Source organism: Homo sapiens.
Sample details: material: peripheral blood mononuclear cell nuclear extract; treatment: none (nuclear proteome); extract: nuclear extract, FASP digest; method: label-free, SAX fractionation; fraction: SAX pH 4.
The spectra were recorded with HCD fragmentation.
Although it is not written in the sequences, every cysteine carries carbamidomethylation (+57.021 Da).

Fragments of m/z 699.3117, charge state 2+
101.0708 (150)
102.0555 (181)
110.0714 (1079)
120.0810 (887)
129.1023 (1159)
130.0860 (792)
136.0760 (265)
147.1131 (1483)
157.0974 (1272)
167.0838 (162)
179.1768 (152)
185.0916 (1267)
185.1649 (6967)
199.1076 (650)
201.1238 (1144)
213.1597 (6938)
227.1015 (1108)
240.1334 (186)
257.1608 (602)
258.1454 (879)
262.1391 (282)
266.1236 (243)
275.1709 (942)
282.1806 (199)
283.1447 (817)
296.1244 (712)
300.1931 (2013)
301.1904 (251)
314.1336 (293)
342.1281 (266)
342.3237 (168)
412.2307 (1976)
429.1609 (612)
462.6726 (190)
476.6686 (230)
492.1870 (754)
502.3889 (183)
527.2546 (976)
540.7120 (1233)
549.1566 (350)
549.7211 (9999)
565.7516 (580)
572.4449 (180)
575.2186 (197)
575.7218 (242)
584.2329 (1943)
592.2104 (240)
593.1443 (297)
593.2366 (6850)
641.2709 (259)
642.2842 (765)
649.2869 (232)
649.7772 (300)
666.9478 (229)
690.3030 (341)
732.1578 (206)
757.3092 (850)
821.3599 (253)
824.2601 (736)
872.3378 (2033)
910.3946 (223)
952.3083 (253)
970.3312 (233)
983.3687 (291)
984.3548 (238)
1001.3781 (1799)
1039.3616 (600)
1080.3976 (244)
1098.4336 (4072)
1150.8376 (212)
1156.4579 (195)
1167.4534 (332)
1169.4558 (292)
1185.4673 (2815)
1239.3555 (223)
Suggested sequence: VLSPEDDDDHQK (99%)
Modifications: none
Backbone bonds with an ion: 11 of 11
Source protein: Zinc finger protein 384 (ZNF384, Q8TF68)
Taxon: Homo sapiens
Measured neutral mass: 1396.609 Da
Labelled peaks: 147.1131 = y1+, 275.1709 = y2+, 412.2307 = y3+, 527.2546 = y4+, 642.2842 = y5+, 757.3092 = y6+, 872.3378 = y7+, 1001.3781 = y8+, 1098.4336 = y9+, 549.7211 = y9++, 1185.4673 = y10+, 593.2366 = y10++, 649.7772 = y11++, 213.1597 = b2+, 300.1931 = b3+, 129.1023 = y1-H2O+, 130.0860 = y1-NH3+, 257.1608 = y2-H2O+, 258.1454 = y2-NH3+, 983.3687 = y8-H2O+, 984.3548 = y8-NH3+, 492.1870 = y8-H2O++, 540.7120 = y9-H2O++, 1167.4534 = y10-H2O+, 584.2329 = y10-H2O++, 641.2709 = y11-NH3++, 282.1806 = b3-H2O+, 185.1649 = a2+, 690.3030 = precursor-H2O++, 157.0974 = internal SP-CO, 185.0916 = internal SP, 199.1076 = internal PE-CO, 201.1238 = internal LS, 227.1015 = internal PE, 266.1236 = internal HQ, 296.1244 = internal SPE-H2O, 314.1336 = internal SPE, 342.1281 = internal PED, 429.1609 = internal SPED, 101.0708 = imm(Q), 102.0555 = imm(E), 110.0714 = imm(H)